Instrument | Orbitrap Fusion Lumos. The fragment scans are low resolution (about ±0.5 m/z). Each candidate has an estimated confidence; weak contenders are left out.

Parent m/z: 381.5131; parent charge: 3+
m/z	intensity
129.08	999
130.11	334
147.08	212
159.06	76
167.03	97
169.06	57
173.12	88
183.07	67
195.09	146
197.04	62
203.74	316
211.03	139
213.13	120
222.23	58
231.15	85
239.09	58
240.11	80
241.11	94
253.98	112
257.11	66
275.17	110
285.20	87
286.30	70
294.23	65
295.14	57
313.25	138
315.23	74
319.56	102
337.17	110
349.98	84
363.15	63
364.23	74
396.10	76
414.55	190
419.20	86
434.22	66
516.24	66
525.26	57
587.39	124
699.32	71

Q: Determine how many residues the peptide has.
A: Length: 9 residues.

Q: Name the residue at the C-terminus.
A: Lysine, symbol K.

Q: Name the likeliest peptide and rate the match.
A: AKEEGS[+79.9663]WKK
How sure: firm

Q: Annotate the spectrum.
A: {"y1-H2O+": 129.08, "y1+": 147.08, "immonium W": 159.06, "b2-NH3+": 183.07, "y3++": 231.15, "y2-H2O+": 257.11, "y2+": 275.17, "y5-H3PO4++": 294.23, "y5-H3PO4+": 587.39}

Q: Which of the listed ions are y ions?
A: y1, y2 and y3.